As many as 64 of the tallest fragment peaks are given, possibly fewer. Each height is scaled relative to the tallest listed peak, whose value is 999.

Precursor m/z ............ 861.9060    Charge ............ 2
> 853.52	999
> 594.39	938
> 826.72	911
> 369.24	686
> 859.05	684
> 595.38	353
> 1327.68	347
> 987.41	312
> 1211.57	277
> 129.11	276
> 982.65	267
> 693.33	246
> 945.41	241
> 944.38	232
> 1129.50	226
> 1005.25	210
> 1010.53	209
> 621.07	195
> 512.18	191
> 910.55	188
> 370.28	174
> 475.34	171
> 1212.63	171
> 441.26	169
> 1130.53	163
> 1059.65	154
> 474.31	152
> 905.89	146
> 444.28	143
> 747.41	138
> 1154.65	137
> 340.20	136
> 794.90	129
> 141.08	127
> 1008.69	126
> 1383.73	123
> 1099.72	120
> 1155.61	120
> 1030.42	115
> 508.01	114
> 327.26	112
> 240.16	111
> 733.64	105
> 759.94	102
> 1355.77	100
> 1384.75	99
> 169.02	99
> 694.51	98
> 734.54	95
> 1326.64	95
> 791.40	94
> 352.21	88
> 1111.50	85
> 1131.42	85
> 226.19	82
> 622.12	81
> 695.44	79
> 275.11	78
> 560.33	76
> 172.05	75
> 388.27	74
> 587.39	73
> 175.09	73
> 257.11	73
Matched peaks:
y1	175.09
y3	369.24
y5	594.39
y6	693.33
y9	1010.53
y11	1154.65
y12	1211.57
y13	1326.64
y14	1383.73
y17^2	826.72
b2	169.02
b3	226.19
b4	340.20
b6	512.18
b12	1030.42
b13	1129.50
y3-NH3	352.21
b13-H2O	1111.50
a2	141.08
y3 M+1	370.28
y5 M+1	595.38
y6 M+1	694.51
b13 M+1	1130.53
y11 M+1	1155.61
y12 M+1	1212.63
y14 M+1	1384.75
ID: APGNGDGGSTSEVPQPPR
Probability correct: 99%
Calculated monoisotopic mass: 1721.7969 Da
Error: +0.3 ppm
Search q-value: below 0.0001
From protein: Mortality factor 4-like protein 2 (Morf4l2, Q9R0Q4)
Residues: 82-99
Precursor neutral mass: 1721.797 Da
Order not shown by the fragments: G8-S9, T10-E12, P14-Q15

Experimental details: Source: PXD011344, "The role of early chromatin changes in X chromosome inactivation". Source species: Mus musculus. Conditions of this sample: strain: TX1072 female embryonic stem cell line or derived clone; material: embryonic stem cell nuclear extract; extract: anti-FLAG immunoprecipitation, on-bead digest. Peptides were generated by digestion with trypsin. The instrument was Orbitrap Fusion, and the fragmentation method was HCD. Low-resolution MS/MS; allow 0.5 m/z on fragment masses.